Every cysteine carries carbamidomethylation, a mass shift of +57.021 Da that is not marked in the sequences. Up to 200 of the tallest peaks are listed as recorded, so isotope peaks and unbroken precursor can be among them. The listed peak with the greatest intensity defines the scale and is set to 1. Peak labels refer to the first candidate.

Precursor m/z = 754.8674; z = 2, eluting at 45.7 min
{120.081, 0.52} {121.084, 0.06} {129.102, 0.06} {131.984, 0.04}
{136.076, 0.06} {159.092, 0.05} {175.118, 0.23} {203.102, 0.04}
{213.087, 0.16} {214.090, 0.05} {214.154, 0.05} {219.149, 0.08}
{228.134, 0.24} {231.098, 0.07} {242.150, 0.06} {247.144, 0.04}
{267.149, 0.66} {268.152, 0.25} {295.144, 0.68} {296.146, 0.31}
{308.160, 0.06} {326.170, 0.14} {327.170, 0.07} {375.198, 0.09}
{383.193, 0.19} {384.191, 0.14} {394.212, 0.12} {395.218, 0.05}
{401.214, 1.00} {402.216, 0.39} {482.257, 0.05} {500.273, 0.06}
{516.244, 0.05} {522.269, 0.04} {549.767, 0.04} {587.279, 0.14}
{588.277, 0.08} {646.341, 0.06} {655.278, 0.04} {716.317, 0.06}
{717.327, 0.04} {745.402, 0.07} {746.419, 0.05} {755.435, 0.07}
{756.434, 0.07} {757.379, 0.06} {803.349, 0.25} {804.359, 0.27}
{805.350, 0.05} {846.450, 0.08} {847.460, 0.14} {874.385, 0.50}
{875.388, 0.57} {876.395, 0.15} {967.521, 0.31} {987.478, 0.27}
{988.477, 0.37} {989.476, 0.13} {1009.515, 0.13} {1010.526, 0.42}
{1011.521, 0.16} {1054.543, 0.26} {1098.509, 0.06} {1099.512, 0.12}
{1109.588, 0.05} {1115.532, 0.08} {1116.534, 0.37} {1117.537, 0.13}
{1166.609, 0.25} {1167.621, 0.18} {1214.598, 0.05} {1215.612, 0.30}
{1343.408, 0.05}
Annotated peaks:
m/z 175.12: y1 +R
m/z 401.21: y3 +PE
m/z 516.24: y4 +D
m/z 587.28: y5 +A
m/z 716.32: y6 +E
m/z 803.35: y7 +S
m/z 874.39: y8 +A
m/z 987.48: y9 +L
m/z 1115.53: y10 +Q
m/z 1214.60: y11 +V
m/z 295.14: b2 +FF
m/z 394.21: b3 +V
m/z 522.27: b4 +Q
m/z 384.19: y3-17
m/z 1098.51: y10-17
m/z 267.15: a2
m/z 213.09: int DP
m/z 214.15: int QL-28
m/z 219.15: int FV-28
m/z 228.13: int VQ
m/z 242.15: int QL
m/z 247.14: int FV
m/z 120.08: imm F
m/z 121.08: imm F+i
m/z 214.09: int DP+i
m/z 268.15: a2+i
m/z 296.15: b2+i
m/z 395.22: b3+i
m/z 402.22: y3+i
m/z 588.28: y5+i
m/z 717.33: y6+i
Possible identities:
#1 FFVQLASEADPER 90%
Modified residues: none | Chemical formula: C68H101N17O22 | Calculated mass: 1507.7307 Da | Precursor mass error: -6.9 ppm | Matched intensity: 53% | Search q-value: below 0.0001 | From protein: 5-methyltetrahydropteroyltriglutamate-homocysteine S-methyltransferase (RAM_26780, A0A9R0P042) | Position in protein: 251-263 | Neutral mass: 1507.720 Da | Residues whose order the peaks leave open: P11-E12
Probable co-eluting peptide: ETLGVYTVEQLEK, 2+, precursor 754.90. Ions: b2 231.10, b5 500.27, y5 646.34, y6 745.40, y7 846.45, y8 1009.52

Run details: The sample under study is from Amycolatopsis mediterranei S699. Sample conditions: material: cells. The digestion used trypsin. Instrument used: Q Exactive.